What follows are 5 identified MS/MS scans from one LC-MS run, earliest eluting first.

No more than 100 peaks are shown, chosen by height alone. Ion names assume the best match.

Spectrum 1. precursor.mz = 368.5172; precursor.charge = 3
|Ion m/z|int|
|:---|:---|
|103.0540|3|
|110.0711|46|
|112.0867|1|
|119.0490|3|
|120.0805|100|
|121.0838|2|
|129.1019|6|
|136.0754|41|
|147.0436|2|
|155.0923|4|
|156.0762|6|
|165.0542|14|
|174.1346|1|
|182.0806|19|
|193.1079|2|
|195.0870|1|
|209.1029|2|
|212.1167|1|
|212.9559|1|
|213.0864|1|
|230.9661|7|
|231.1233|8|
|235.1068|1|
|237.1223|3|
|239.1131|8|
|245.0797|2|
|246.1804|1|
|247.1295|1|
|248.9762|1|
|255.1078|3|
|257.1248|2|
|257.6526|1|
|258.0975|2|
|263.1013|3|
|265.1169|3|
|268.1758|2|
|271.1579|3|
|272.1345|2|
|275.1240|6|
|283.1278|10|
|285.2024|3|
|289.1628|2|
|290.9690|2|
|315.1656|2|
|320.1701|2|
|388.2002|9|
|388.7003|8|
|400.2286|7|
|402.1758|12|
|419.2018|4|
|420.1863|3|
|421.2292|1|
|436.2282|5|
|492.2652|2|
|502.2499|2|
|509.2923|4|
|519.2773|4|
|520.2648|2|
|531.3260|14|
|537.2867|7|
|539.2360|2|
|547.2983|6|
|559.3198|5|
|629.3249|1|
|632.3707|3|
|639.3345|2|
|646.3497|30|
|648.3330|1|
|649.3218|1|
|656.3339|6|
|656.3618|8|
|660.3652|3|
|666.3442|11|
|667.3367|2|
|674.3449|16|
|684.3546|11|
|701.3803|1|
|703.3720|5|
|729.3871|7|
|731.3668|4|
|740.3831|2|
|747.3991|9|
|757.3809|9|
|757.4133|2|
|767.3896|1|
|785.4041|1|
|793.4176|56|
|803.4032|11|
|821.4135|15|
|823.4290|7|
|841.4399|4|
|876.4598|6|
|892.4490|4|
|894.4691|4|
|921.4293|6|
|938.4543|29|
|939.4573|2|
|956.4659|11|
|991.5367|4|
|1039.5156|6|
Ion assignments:
y1	182.0806
y2	283.1278
y3	420.1863
y6	841.4399
y7	956.4659
b2	263.1013
b3	419.2018
b4	547.2983
b5	684.3546
b6	821.4135
y2-H2O	265.1169
y4-H2O	539.2360
y6-H2O	823.4290
y7-H2O	938.4543
b3-NH3	402.1758
b5-H2O	666.3442
b6-H2O	803.4032
a2	235.1068
a5	656.3618
a6	793.4176
int. HT	239.1131
int. HH-CO	247.1295
int. DR	272.1345
int. HH	275.1240
int. RK	285.2024
int. DRK	400.2286
int. DRKH	537.2867
int. RKHH	559.3198
imm(H)	110.0711
imm(R-NH3)	112.0867
imm(F)	120.0805
imm(Y)	136.0754
imm(F) isotope	121.0838
y7-H2O isotope	939.4573
Leading candidate: FDRKHHTY [confident]

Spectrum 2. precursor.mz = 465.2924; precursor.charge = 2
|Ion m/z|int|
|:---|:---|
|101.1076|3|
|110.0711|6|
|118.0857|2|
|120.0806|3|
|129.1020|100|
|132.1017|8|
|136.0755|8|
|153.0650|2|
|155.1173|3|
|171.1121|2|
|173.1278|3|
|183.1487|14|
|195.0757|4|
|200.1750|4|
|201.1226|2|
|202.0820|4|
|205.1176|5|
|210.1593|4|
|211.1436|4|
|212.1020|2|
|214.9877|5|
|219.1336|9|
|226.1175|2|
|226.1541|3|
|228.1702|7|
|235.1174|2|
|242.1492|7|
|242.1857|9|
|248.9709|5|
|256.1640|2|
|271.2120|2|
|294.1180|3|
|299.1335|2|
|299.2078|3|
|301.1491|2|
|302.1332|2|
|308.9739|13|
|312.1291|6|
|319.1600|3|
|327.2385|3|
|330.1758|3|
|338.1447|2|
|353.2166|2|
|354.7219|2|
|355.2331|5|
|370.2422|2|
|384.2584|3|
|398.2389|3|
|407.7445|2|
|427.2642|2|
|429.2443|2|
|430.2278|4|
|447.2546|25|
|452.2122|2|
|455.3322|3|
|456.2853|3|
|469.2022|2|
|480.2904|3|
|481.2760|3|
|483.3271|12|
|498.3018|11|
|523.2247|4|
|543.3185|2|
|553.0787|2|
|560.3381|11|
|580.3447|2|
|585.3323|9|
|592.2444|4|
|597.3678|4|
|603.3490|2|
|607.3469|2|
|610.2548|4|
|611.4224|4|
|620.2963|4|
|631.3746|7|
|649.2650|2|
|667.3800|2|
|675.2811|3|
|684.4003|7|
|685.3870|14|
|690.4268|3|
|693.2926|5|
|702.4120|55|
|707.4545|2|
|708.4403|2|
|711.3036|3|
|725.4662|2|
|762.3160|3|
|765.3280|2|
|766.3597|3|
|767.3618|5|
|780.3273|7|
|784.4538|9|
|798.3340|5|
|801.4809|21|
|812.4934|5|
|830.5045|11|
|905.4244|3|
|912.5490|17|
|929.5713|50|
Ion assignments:
y1	118.0857
y2	205.1176
y3	319.1600
y4	447.2546
y5	560.3381
y6	631.3746
y7	702.4120
y8	801.4809
b2	228.1702
b3	299.2078
b4	370.2422
b5	483.3271
b6	611.4224
b7	725.4662
b8	812.4934
y3-H2O	301.1491
y3-NH3	302.1332
y4-H2O	429.2443
y4-NH3	430.2278
y7-H2O	684.4003
y7-NH3	685.3870
y8-NH3	784.4538
b2-H2O	210.1593
b2-NH3	211.1436
b4-NH3	353.2166
b7-H2O	707.4545
b7-NH3	708.4403
b7-NH3^2	354.7219
b8-NH3^2	398.2389
a1	101.1076
a2	200.1750
a3	271.2120
a5	455.3322
precursor-H2O^2	456.2853
precursor	929.5713
int. VAA	242.1492
int. AAI	256.1640
int. KNS	330.1758
int. VAAI	355.2331
int. AAIK	384.2584
int. AIKN	427.2642
Leading candidate: KVAAIKNSV [confident]

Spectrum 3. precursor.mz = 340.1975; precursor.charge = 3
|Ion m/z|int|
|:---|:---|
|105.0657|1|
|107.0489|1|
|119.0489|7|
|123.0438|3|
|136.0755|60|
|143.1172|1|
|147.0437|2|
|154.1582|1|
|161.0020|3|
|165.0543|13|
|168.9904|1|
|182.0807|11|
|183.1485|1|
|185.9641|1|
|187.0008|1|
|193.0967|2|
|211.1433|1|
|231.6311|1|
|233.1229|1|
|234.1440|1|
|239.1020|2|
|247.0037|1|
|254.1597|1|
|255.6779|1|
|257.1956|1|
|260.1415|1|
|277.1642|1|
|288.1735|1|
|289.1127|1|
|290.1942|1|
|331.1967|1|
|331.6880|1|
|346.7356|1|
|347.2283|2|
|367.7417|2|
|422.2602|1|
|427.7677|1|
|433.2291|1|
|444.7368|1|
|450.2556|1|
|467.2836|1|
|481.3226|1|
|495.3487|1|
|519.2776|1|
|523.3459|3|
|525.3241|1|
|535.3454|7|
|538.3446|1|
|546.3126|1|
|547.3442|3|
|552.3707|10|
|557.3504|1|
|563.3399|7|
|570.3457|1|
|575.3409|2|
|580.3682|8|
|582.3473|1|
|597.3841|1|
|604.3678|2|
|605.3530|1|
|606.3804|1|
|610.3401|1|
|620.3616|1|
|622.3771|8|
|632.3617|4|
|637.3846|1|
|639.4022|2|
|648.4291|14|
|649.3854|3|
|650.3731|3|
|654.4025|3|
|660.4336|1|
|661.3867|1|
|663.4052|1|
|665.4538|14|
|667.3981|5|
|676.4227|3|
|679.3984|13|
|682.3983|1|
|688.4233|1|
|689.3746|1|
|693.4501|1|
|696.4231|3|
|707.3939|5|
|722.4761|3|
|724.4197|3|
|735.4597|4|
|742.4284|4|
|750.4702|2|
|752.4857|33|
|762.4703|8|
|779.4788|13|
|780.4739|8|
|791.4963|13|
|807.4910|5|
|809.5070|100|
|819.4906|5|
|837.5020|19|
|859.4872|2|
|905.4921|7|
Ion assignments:
y1	182.0807
y2	239.1020
y8	905.4921
b2	211.1433
b4	523.3459
b5	580.3682
b6	693.4501
b6^2	347.2283
b8	837.5020
y8-NH3^2	444.7368
b5-NH3	563.3399
b6-NH3	676.4227
b7-H2O	762.4703
b8-H2O	819.4906
a2	183.1485
a4	495.3487
a5	552.3707
a6	665.4538
a8	809.5070
int. PRRG	467.2836
int. PRRGLS	667.3981
imm(Y)	136.0755
Leading candidate: LPRRGLSGY [confident]

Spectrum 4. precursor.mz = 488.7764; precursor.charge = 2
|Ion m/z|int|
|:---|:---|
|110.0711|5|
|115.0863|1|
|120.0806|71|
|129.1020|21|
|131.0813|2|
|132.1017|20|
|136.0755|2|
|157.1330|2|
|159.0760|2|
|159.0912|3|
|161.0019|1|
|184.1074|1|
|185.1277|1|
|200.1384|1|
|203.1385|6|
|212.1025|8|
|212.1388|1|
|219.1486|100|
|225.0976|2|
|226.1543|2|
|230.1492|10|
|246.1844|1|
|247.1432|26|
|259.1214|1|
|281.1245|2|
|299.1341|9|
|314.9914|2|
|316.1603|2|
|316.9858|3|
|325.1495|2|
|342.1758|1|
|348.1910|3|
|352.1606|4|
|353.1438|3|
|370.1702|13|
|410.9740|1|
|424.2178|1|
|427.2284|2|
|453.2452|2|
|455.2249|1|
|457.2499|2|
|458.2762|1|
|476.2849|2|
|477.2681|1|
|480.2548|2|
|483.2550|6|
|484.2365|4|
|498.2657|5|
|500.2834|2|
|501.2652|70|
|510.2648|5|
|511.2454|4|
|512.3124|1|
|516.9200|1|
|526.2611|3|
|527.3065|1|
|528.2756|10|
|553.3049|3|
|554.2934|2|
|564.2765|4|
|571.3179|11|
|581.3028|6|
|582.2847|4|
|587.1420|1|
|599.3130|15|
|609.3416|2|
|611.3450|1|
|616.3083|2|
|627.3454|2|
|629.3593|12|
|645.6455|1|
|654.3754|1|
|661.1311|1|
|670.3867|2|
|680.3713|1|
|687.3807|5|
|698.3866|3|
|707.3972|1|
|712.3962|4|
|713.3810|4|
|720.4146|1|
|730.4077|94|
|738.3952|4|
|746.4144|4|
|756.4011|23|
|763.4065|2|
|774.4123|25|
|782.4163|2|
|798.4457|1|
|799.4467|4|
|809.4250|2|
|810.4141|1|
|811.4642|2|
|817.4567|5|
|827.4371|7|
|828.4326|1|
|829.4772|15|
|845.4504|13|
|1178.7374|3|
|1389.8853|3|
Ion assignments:
y1	132.1017
y2	203.1385
y5	501.2652
y6	629.3593
y7	730.4077
y8	829.4772
b2	247.1432
b3	348.1910
b4	476.2849
b6	687.3807
b7	774.4123
b8	845.4504
y2-H2O	185.1277
y5-H2O	483.2550
y5-NH3	484.2365
y6-H2O	611.3450
y7-H2O	712.3962
y7-NH3	713.3810
y8-H2O	811.4642
b4-H2O	458.2762
b7-H2O	756.4011
b8-H2O	827.4371
a2	219.1486
a7	746.4144
a8	817.4567
int. SA-CO	131.0813
int. SA	159.0760
int. PN-CO	184.1074
int. PN	212.1025
int. TK-H2O	212.1388
int. KP	226.1543
int. TK	230.1492
int. PNS-H2O	281.1245
int. PNS	299.1341
int. PNSA	370.1702
int. KPNS	427.2284
imm(F)	120.0806
Leading candidate: FVTKPNSAL [confident]

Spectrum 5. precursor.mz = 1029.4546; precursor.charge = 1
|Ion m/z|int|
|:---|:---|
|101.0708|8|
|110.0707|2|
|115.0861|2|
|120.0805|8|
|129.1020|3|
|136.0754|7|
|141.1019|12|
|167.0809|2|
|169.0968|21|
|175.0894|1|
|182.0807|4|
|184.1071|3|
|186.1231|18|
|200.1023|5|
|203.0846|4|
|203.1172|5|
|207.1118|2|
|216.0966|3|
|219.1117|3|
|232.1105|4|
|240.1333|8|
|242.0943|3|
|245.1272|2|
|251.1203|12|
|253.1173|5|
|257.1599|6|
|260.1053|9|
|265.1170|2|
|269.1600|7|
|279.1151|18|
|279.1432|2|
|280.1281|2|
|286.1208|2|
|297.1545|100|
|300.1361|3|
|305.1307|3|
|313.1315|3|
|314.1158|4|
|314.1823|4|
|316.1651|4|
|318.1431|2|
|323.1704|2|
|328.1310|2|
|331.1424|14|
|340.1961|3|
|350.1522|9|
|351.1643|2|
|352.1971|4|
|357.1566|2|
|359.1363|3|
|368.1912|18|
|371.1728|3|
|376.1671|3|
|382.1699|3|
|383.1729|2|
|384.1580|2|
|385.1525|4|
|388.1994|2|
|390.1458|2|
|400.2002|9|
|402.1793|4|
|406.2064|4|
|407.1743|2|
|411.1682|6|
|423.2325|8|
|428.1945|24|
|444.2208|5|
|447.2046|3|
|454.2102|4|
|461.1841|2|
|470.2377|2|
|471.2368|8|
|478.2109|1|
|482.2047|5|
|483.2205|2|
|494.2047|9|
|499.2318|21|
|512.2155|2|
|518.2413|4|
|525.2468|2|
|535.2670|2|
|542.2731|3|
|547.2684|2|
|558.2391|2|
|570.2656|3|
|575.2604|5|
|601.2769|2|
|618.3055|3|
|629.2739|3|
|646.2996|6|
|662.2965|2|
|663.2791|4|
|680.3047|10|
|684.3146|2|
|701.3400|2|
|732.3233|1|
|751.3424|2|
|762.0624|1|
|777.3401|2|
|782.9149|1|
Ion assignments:
y1	182.0807
y2	253.1173
y3	384.1580
y4	512.2155
y6	680.3047
y7	751.3424
b2	279.1151
b3	350.1522
b4	447.2046
b5	518.2413
b6	646.2996
b7	777.3401
y4-H2O	494.2047
y6-NH3	663.2791
b6-NH3	629.2739
a2	251.1203
a6	618.3055
imm(Q)	101.0708
imm(F)	120.0805
imm(Y)	136.0754
Leading candidate: FMAPAQMAY [confident]

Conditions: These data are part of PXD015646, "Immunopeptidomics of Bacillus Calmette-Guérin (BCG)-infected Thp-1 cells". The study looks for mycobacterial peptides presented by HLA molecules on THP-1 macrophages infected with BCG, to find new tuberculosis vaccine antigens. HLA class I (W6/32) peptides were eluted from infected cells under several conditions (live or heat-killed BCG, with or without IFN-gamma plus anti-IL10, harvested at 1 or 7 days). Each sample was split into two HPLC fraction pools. Sample details: organism: Homo sapiens infected with Mycobacterium bovis BCG; strain: THP-1; material: macrophage-like cells (PMA-differentiated); treatment: infection with BCG-GFP; extract: HLA class I-bound peptides (W6/32 immunoprecipitation); fraction: pooled even HPLC fractions. The peptides were measured without protease digestion. Data were collected on Orbitrap Fusion Lumos.